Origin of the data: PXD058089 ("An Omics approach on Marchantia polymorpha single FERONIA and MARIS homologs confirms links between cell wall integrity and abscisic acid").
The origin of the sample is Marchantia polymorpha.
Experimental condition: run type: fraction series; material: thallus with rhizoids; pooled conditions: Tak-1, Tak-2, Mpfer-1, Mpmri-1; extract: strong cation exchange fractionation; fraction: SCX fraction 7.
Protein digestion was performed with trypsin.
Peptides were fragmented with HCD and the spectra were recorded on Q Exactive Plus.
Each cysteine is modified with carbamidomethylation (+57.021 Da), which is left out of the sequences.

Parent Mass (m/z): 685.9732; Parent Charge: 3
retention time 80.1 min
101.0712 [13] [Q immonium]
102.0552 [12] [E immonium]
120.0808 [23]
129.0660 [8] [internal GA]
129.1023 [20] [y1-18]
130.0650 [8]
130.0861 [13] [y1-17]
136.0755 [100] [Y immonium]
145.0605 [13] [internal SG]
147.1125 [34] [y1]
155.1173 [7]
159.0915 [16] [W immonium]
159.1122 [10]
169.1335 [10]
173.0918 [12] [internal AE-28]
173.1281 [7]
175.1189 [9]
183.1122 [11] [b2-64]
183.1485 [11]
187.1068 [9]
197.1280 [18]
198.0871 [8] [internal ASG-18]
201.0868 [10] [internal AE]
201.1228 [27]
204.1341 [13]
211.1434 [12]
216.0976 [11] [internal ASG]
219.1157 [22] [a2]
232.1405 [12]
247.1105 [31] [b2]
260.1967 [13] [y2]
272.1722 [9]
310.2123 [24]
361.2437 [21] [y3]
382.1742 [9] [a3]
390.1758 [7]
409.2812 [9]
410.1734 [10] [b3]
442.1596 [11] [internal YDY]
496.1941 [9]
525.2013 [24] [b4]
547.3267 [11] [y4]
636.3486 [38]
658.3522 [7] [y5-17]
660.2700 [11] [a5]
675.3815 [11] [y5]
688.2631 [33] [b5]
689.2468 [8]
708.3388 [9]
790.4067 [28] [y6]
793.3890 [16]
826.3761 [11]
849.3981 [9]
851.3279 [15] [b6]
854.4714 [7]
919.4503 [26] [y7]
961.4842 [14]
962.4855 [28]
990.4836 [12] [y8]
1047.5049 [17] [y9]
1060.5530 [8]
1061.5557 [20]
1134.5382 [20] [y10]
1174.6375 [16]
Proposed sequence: M(+15.99)VYDYYASGAEDQWTLK
Conf.: 99%
Elemental formula: C93H130N20O31S; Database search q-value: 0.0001
Likely interfering peptide: VPLVIQLTDDEK/2 at m/z 685.38, with 197.13 b2, 310.21 b3, 409.28 b4, 961.48 y8, 1060.55 y9